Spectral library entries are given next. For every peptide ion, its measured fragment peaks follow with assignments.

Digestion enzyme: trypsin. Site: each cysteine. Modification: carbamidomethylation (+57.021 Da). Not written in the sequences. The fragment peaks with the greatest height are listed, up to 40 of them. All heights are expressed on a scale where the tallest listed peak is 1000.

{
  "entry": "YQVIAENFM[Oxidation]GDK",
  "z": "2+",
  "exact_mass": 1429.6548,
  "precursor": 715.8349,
  "data": [[110.0715, 31], [119.0494, 28], [120.0810, 28, "immonium F"], [129.1025, 29, "y1-H2O"], [130.0863, 32, "y1-NH3"], [136.0759, 849, "immonium Y"], [147.0443, 34], [147.1129, 32, "y1"], [181.0634, 43], [181.0973, 378], [185.1652, 59, "int(VI-CO)"], [200.1395, 31, "int(QV-CO)"], [202.0864, 25], [213.1603, 33, "int(VI)"], [228.1343, 13, "int(QV)"], [258.0753, 26], [264.1342, 32, "a2"], [275.1025, 183, "b2-NH3"], [292.1293, 1000, "b2"], [319.1611, 53, "y3"], [346.1755, 11], [357.2490, 26], [374.1707, 31, "b3-NH3"], [391.1479, 13], [391.1979, 320, "b3"], [402.1982, 42, "y4-CH4SO"], [466.1949, 53, "y4"], [549.2698, 31, "y5-CH4SO"], [613.2679, 43, "y5"], [625.2894, 13], [663.3072, 37, "y6-CH4SO"], [727.3090, 78, "y6"], [792.3511, 64, "y7-CH4SO"], [856.3483, 79, "y7"], [863.3896, 177, "y8-CH4SO"], [927.3900, 269, "y8"], [976.4760, 159, "y9-CH4SO"], [1040.4742, 206, "y9"], [1075.5424, 169, "y10-CH4SO"], [1139.5416, 213, "y10"]]
}
Posterior probability: 99%

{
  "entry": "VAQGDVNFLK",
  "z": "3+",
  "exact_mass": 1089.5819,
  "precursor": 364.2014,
  "data": [[84.0451, 212, "immonium Q-NH3"], [84.0815, 631, "immonium K-NH3"], [86.0971, 1000, "immonium L/I"], [87.0558, 146, "immonium N"], [88.0400, 385, "immonium D"], [101.0714, 156, "immonium Q"], [110.0718, 167], [120.0812, 671, "immonium F"], [129.1025, 628, "y1-H2O"], [130.0864, 639, "y1-NH3"], [143.1181, 169, "a2"], [147.1129, 882, "y1"], [171.1132, 172, "b2"], [175.1197, 77], [200.1031, 106, "int(AQ)"], [217.1371, 296], [234.1238, 206, "int(NF-CO)"], [235.1072, 145], [242.6475, 93], [245.1313, 101], [253.1659, 176], [260.1964, 304, "y2"], [262.1193, 88, "int(NF)"], [267.1160, 130], [270.1921, 128], [283.1038, 106], [294.1810, 320], [299.1715, 90, "b3"], [301.1140, 318, "int(QGD)"], [370.2446, 89], [371.2330, 83], [391.1985, 77], [407.2646, 191, "y3"], [409.2083, 476], [466.2769, 92], [471.2190, 140, "b5"], [484.2876, 646], [504.2823, 191, "y4-NH3"], [521.3074, 254, "y4"], [581.3422, 325]]
}
Posterior probability: 99%

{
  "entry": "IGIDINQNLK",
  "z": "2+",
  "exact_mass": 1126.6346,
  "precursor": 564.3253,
  "data": [[84.0450, 44, "immonium Q-NH3"], [84.0815, 74, "immonium K-NH3"], [86.0971, 1000, "immonium L/I"], [89.0606, 18], [102.0554, 35], [110.0717, 41], [120.0811, 288], [129.1023, 77, "y1-H2O"], [130.0865, 47, "y1-NH3"], [136.0759, 70], [143.1179, 123, "a2"], [147.1130, 97, "y1"], [169.1334, 40], [171.1131, 94, "b2"], [186.0906, 17], [201.0877, 30], [201.1233, 52, "int(ID-CO)"], [229.1187, 52, "int(ID)"], [233.1324, 92], [243.1095, 17, "int(NQ)"], [249.1232, 162], [261.1260, 20], [277.1177, 72], [286.1393, 55, "int(GID)"], [357.1528, 17, "int(NQN)"], [374.2402, 41, "y3"], [399.2237, 93, "b4"], [502.2994, 29, "y4"], [616.3412, 155, "y5"], [681.3280, 33], [729.4256, 107, "y6"], [780.4114, 17], [794.4076, 35], [844.4521, 236, "y7"], [851.4501, 79], [852.4425, 46], [865.4557, 28], [866.4553, 33], [1014.5518, 44, "y9"], [1015.5714, 35]]
}
Posterior probability: 99%

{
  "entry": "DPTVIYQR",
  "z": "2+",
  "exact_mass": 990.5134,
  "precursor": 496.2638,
  "data": [[70.0658, 392, "immonium P"], [72.0817, 75, "immonium V"], [74.0607, 149, "immonium T"], [84.0451, 92, "immonium Q-NH3"], [86.0970, 84, "immonium L/I"], [125.0713, 36], [155.1176, 41], [167.0821, 39], [171.1132, 39, "int(PT-CO)"], [173.1285, 169, "int(TV-CO)"], [175.1190, 161, "y1"], [181.0967, 38, "int(PT-H2O)"], [183.1130, 84, "int(TV-H2O)"], [185.0919, 427, "a2"], [195.0767, 95, "b2-H2O"], [196.0598, 25], [199.1083, 29, "int(PT)"], [201.1230, 33, "int(TV)"], [213.0866, 200, "b2"], [252.0996, 21], [278.1139, 37], [279.0970, 23], [286.1494, 84, "y2-NH3"], [296.1240, 487, "b3-H2O"], [303.1781, 106, "y2"], [314.1354, 252, "b3"], [356.7227, 22], [367.1976, 19], [377.1817, 80], [385.2062, 28, "a4"], [395.1938, 171, "b4-H2O"], [413.2017, 64, "b4"], [444.3829, 19], [449.2146, 26, "y3-NH3"], [466.2402, 494, "y3"], [579.3247, 1000, "y4"], [605.4052, 21], [678.3917, 382, "y5"], [779.3039, 26], [779.4363, 176, "y6"]]
}
Posterior probability: 99%

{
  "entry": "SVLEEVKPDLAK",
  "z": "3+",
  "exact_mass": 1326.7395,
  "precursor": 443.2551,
  "data": [[102.0557, 12, "immonium E"], [114.0919, 82], [129.1028, 200, "y1-H2O"], [130.0869, 106, "y1-NH3"], [147.1133, 125, "y1"], [157.0978, 50], [159.1133, 1000, "a2"], [183.1500, 28], [185.0928, 23, "int(PD-CO)"], [185.1651, 20], [187.1083, 127, "b2"], [201.1241, 23, "y2-NH3"], [213.0877, 26, "int(PD)"], [215.1400, 192, "int(LE-CO)"], [218.1508, 35, "y2"], [228.1716, 11, "int(VK)"], [243.1349, 154, "int(LE)"], [259.0941, 21, "int(EE)"], [326.1716, 36, "int(PDL)"], [331.2344, 80, "y3"], [372.1775, 77, "int(LEE)"], [397.2117, 26, "int(PDLA)"], [399.7581, 55], [441.2621, 73, "y8-H2O²⁺"], [450.2635, 41, "y8²⁺"], [454.2683, 10, "int(EVKP)"], [471.2472, 12, "int(VLEE)"], [505.7816, 57, "y9-H2O²⁺"], [514.7872, 71, "y9²⁺"], [525.3042, 31, "y5-H2O"], [543.3152, 199, "y5"], [571.3276, 183, "y10²⁺"], [588.3745, 79], [671.4104, 77, "y6"], [701.4592, 38], [770.4773, 54, "y7"], [811.4212, 12], [881.5051, 20, "y8-H2O"], [899.5240, 77, "y8"], [1028.5601, 29, "y9"]]
}
Posterior probability: 99%

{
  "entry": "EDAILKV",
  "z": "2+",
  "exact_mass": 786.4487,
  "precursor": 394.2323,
  "data": [[70.0660, 97], [72.0816, 260, "immonium V"], [74.0609, 113], [84.0451, 107, "immonium E-H2O"], [84.0814, 147, "immonium K-NH3"], [86.0971, 659, "immonium L/I"], [102.0553, 66, "a1"], [110.0717, 301], [118.0866, 59, "y1"], [120.0811, 1000], [129.1025, 599], [130.0865, 55], [136.0757, 42], [147.1131, 66], [157.1335, 115], [162.0667, 65], [175.1193, 74], [181.0610, 92], [199.0712, 81], [217.1341, 30], [227.0664, 71, "b2-H2O"], [229.1556, 32, "y2-NH3"], [239.1139, 259], [242.1866, 234], [245.0769, 46, "b2"], [246.1813, 293, "y2"], [252.0978, 37], [260.1967, 34], [275.1129, 66], [321.1572, 30], [338.1823, 78], [359.2654, 223, "y3"], [365.1812, 67], [383.1921, 124], [411.1863, 50, "b4-H2O"], [452.2276, 77], [465.2242, 36], [472.3470, 31, "y4"], [483.2367, 53], [553.2721, 44]]
}
Posterior probability: 99%